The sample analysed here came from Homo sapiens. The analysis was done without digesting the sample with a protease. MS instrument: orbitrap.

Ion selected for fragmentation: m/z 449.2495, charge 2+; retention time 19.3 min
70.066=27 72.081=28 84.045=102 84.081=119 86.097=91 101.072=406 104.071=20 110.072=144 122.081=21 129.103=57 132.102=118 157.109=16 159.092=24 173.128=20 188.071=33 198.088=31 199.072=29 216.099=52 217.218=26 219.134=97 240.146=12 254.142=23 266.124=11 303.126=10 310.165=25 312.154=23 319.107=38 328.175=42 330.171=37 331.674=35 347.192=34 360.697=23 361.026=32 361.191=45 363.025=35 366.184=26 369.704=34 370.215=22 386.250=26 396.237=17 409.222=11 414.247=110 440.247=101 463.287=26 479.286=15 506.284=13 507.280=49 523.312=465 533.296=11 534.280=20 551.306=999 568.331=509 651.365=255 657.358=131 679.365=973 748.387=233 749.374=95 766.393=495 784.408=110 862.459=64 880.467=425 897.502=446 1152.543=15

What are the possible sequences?
- RVGTHQSL [0.98]

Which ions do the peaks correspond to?
72.081 imm. V, 84.045 imm. Q-NH3, 86.097 imm. L/I, 101.072 imm. Q, 110.072 imm. H, 132.102 y1, 198.088 QS-H2O internal, 216.099 QS internal, 219.134 y2, 266.124 HQ internal, 330.171 y3-NH3, 331.674 b6-NH3++, 347.192 y3, 386.250 a4, 396.237 b4-H2O, 414.247 b4, 440.247 parent-H2O++, 523.312 a5, 533.296 b5-H2O, 534.280 b5-NH3, 551.306 b5, 679.365 b6, 748.387 b7-H2O, 749.374 b7-NH3, 766.393 b7